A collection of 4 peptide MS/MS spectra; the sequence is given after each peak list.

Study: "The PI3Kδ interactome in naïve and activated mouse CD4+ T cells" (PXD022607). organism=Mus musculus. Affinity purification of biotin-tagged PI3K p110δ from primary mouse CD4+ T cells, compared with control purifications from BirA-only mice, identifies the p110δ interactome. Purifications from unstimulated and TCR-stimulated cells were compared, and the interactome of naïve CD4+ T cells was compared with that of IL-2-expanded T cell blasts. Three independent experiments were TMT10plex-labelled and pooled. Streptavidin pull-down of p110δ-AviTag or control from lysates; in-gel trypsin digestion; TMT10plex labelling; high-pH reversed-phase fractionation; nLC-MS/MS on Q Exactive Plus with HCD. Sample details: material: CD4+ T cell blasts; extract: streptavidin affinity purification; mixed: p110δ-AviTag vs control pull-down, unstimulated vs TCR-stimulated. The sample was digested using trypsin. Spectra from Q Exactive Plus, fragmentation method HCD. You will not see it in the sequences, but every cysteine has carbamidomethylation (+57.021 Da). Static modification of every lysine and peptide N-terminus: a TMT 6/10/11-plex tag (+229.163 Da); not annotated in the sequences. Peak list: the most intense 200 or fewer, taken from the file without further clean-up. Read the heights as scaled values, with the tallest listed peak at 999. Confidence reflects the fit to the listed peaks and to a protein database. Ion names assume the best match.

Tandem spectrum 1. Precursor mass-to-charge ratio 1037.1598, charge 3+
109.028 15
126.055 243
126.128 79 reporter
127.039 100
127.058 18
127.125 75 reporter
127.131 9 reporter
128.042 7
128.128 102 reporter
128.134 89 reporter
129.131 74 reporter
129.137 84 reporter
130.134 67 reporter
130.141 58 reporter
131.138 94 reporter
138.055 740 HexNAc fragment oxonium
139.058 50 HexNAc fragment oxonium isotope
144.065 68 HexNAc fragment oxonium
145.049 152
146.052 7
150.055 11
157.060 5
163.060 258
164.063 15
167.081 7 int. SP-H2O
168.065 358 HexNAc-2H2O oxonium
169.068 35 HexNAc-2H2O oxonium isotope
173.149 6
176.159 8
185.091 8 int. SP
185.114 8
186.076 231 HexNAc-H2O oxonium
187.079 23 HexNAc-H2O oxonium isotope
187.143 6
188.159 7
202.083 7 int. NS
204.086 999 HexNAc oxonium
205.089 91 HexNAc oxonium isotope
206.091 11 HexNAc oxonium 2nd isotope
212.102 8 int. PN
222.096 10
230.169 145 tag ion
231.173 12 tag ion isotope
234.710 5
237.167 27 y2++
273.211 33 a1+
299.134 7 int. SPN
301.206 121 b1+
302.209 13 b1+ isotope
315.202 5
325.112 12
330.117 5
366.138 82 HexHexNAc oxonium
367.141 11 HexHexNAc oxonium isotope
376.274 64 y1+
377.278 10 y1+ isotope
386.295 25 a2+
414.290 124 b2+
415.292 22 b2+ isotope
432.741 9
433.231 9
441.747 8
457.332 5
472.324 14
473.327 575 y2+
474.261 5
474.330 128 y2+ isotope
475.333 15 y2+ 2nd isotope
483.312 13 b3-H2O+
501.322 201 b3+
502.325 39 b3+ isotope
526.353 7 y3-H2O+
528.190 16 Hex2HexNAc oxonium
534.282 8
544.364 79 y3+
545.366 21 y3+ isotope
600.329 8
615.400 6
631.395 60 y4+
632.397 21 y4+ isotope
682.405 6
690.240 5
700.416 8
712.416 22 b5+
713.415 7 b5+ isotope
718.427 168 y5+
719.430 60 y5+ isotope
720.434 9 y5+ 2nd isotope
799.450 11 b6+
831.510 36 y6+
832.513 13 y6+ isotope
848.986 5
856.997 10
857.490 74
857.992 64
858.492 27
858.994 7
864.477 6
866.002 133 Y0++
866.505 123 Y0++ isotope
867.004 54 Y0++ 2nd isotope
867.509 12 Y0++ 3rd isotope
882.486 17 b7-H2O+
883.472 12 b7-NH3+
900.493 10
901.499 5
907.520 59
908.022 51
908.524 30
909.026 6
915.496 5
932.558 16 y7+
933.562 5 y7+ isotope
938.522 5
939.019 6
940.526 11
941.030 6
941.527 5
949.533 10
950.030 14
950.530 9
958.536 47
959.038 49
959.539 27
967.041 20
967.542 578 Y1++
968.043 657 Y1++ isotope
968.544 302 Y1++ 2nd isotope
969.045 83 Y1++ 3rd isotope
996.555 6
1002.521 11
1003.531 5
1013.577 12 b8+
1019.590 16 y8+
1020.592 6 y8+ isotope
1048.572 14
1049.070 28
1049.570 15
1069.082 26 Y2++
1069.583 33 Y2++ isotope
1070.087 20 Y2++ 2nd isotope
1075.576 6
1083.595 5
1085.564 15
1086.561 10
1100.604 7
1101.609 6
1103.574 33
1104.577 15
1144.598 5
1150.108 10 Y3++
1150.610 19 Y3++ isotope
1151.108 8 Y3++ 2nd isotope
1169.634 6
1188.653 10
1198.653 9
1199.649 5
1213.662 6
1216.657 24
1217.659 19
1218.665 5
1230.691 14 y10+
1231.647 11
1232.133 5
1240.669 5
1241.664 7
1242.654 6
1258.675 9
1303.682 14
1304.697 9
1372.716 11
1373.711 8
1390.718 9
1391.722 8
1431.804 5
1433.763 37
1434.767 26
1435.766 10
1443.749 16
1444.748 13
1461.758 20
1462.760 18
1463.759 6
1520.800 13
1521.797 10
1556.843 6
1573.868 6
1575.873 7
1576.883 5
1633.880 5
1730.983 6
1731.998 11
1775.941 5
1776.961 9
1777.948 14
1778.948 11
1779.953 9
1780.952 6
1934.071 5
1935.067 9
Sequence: ALSPN[+1378.4757]STISSAPK
Estimated confidence: 0.90
Other possibilities: none close
Chemical formula: C122[13C]8H219N19[15N]2O64; Monoisotopic mass: 3108.4737 Da; Precursor error: -5.2 ppm

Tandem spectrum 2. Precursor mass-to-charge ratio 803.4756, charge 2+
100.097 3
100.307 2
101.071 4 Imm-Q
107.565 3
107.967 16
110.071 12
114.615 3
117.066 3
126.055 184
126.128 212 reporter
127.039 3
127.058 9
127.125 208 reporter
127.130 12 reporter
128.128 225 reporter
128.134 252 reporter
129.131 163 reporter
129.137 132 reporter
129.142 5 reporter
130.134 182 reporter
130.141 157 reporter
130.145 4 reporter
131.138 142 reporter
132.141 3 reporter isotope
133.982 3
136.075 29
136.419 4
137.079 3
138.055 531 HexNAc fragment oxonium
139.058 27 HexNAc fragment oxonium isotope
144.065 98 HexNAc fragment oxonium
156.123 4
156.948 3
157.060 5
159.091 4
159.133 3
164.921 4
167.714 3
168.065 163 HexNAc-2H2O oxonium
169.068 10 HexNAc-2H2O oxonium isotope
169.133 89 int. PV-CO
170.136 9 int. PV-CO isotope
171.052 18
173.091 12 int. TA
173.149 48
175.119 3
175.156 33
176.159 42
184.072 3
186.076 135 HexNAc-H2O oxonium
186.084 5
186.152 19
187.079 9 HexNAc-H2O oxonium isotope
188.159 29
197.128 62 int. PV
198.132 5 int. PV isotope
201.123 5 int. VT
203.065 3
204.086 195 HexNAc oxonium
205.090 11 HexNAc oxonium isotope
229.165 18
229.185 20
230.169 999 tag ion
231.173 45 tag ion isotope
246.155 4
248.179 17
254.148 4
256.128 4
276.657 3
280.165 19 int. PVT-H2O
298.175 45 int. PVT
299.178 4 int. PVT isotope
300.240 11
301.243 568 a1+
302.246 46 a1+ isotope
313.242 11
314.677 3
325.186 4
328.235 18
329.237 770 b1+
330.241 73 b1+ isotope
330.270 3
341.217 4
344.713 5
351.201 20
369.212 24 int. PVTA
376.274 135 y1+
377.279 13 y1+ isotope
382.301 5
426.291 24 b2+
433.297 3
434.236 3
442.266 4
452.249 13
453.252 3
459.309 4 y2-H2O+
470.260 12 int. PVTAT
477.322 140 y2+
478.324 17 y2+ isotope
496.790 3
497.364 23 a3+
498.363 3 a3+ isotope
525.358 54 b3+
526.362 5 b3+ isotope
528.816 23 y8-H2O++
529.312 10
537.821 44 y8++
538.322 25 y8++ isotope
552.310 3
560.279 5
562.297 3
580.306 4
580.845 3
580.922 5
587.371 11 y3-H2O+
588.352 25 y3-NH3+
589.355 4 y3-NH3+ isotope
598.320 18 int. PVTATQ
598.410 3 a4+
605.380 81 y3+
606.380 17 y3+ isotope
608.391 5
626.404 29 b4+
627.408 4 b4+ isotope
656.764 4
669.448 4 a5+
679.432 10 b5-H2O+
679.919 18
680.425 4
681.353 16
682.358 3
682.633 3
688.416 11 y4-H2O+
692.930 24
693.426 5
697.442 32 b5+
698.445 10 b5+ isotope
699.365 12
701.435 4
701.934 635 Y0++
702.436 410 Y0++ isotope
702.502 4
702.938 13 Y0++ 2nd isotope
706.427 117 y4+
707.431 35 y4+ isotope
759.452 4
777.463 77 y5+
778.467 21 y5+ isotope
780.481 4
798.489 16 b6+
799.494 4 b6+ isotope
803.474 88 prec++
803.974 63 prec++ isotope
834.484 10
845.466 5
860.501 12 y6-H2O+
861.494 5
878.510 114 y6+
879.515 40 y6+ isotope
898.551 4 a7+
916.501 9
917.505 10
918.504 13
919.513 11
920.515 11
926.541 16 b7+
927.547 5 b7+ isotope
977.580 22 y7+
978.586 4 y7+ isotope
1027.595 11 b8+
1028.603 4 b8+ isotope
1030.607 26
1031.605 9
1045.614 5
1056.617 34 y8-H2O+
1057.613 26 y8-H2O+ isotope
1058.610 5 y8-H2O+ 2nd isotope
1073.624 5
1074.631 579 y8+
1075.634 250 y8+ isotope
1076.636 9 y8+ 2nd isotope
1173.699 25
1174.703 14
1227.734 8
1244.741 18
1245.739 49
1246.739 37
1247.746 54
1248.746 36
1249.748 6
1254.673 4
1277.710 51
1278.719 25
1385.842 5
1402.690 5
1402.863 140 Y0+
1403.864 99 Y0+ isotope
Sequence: VPVTATQTK plus O-linked sugar of composition HexNAc1 (+203.079 Da), site not determined
Estimated confidence: 0.90
Other possibilities: none close

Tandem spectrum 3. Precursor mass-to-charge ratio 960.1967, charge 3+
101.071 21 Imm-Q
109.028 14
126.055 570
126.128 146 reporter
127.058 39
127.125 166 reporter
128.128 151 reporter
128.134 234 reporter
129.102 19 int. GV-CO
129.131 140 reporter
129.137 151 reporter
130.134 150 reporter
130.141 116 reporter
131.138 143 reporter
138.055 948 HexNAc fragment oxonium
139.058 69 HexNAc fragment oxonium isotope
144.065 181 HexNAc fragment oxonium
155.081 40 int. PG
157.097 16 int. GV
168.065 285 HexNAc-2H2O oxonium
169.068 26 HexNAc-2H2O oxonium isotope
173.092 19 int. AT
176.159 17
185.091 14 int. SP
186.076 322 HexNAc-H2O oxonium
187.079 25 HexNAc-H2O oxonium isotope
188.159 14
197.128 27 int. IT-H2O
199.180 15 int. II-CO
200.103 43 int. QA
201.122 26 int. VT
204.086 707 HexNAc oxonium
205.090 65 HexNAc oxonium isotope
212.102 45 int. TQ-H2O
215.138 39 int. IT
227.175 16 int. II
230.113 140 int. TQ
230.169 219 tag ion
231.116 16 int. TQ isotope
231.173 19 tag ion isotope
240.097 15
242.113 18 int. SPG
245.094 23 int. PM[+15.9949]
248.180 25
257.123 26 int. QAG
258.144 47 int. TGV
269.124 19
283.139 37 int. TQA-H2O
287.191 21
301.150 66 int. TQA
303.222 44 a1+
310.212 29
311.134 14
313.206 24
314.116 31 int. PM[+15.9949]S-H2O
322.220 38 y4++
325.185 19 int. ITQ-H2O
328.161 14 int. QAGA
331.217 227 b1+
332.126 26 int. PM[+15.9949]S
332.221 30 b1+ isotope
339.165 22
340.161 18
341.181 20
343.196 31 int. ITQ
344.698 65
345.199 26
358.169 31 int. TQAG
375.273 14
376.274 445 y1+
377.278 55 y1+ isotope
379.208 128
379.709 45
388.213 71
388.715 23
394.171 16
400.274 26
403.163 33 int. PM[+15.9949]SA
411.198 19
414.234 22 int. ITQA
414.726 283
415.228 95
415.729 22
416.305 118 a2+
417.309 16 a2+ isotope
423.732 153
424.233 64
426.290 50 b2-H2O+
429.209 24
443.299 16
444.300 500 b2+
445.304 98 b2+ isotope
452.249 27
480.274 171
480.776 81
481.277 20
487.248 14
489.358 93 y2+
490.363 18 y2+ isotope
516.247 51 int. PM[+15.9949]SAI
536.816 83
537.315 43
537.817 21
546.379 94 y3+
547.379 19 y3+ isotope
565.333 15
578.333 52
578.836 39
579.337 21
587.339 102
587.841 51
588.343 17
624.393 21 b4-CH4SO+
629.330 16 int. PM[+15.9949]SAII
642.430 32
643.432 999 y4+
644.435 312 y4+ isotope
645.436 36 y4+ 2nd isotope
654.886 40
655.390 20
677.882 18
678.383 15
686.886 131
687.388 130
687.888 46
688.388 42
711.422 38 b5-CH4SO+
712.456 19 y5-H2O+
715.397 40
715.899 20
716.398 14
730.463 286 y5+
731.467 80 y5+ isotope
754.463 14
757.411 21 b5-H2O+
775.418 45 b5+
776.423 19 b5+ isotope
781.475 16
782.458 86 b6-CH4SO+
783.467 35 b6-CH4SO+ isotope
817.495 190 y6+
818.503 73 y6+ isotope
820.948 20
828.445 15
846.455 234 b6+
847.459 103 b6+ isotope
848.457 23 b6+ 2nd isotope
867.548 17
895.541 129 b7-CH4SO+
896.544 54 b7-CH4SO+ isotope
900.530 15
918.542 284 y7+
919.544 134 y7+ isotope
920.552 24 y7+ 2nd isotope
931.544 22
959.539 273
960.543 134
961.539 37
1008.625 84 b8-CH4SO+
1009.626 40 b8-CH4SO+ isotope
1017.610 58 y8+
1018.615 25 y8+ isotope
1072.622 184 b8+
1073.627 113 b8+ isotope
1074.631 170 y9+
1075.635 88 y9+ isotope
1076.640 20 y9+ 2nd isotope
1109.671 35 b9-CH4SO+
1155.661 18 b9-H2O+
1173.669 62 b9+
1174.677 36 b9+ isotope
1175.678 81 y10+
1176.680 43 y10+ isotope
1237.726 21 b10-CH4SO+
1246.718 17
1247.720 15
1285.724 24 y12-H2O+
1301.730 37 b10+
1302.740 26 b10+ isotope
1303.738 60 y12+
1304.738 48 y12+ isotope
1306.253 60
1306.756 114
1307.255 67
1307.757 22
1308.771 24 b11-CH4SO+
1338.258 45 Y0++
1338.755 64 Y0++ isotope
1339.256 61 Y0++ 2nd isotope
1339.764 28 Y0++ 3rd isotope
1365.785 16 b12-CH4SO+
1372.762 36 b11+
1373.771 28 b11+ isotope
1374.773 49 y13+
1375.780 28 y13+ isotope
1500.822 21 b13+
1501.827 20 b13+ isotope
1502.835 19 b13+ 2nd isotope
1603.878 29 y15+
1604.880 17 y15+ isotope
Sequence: TIPM[+15.9949]SAIITQAGATGVTSSPGIK plus O-linked sugar of composition HexNAc1 (+203.079 Da), site not determined
Estimated confidence: 0.90
Other possibilities: none close

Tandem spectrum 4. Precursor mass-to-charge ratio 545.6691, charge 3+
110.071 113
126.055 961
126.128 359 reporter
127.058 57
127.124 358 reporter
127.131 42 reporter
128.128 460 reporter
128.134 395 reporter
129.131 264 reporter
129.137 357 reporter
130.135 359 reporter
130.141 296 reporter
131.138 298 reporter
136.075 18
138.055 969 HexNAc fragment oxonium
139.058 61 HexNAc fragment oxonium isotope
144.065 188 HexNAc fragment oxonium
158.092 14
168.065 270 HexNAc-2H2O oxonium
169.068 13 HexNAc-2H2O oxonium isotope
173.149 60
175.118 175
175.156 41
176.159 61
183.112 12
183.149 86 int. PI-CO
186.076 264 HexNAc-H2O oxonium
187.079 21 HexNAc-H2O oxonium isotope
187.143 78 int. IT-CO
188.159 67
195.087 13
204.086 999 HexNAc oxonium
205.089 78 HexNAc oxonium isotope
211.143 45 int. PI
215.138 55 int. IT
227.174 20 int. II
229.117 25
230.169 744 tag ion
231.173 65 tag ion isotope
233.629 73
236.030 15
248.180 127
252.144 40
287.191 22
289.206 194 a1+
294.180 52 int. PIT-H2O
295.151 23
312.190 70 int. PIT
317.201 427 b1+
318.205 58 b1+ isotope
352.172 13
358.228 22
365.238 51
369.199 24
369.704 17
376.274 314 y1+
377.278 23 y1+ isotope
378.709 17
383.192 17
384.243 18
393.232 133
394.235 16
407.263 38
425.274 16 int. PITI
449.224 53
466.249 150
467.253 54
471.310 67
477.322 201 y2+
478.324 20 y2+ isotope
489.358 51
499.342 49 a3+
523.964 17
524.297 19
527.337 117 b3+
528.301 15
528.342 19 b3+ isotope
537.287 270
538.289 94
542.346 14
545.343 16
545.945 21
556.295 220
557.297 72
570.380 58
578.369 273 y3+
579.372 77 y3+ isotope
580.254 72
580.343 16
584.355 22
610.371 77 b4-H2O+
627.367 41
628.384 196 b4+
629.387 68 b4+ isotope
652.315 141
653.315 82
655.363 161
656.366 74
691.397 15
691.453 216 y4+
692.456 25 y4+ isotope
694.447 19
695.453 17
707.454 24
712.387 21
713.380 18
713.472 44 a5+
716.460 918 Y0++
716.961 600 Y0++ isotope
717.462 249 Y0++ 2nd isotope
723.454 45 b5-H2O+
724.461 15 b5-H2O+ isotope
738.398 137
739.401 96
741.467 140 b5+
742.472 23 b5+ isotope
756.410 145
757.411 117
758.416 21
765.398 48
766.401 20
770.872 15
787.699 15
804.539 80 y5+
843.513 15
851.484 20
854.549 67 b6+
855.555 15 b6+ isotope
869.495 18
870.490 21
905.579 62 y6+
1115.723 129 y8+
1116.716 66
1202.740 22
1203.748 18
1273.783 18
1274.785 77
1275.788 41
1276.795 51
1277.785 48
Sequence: SPITIITTK + O-linked sugar of composition HexNAc1 (+203.079 Da) (site open)
Estimated confidence: 0.90
Other possibilities: none close